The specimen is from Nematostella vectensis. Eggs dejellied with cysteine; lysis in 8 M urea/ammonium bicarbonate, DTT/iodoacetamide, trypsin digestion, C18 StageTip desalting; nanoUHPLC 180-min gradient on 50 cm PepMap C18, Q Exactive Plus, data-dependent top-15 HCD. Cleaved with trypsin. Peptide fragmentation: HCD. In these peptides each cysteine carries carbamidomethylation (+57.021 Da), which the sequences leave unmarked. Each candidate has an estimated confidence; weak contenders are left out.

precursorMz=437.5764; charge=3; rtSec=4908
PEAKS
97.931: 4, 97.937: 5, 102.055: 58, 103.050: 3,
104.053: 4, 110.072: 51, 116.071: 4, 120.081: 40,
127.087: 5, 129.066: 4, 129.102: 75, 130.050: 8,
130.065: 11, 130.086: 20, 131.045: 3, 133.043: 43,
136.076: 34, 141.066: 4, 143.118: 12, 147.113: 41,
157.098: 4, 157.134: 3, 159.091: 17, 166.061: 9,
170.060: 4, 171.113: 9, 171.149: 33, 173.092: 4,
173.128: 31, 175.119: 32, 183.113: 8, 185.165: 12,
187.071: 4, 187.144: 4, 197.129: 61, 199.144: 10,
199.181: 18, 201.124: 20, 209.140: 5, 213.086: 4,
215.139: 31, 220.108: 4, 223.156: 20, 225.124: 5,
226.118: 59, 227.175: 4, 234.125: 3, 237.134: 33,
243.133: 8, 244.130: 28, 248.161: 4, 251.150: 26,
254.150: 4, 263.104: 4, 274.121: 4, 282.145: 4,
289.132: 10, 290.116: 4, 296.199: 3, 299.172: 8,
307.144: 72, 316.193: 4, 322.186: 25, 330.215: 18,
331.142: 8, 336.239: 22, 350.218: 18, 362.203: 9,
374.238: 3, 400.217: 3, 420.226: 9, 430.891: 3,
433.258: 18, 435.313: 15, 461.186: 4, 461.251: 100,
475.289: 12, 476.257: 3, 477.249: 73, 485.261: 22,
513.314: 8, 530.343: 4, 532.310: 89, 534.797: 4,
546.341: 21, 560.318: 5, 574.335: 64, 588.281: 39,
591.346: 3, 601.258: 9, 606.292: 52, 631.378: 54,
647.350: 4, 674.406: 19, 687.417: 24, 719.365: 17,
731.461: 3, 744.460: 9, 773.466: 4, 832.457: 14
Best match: ELVHIIEGLCK (0.99)
Modified residues: only the fixed ones
Chemical formula: C58H99N15O17S
Calculated mass: 1309.7064 Da
Mass error: +0.7 ppm
Share of listed intensity explained: 45%
Cleavages seen: 9 of 10
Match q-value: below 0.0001
Source protein: E3 ubiquitin-protein ligase UBR4 N-terminal domain-containing protein (NEMVEDRAFT_v1g98120, A7RYW7)
Precursor neutral mass: 1309.707 Da
Assignments: {"a1": 102.055, "imm H": 110.072, "y1-H2O": 129.102, "y1-NH3": 130.086, "imm C(cam)": 133.043, "y1": 147.113, "a2": 215.139, "b2-H2O": 225.124, "b2": 243.133, "y2-H2O": 289.132, "y2-NH3": 290.116, "y2": 307.144, "internal GLC": 331.142, "internal LVH": 350.218, "y3": 420.226, "b4-H2O": 461.251, "y8-H2O++": 476.257, "y4": 477.249, "y8++": 485.261, "y9++": 534.797, "b5-H2O": 574.335, "y5-H2O": 588.281, "y10++": 591.346, "y5": 606.292, "b6-H2O": 687.417, "y7": 832.457}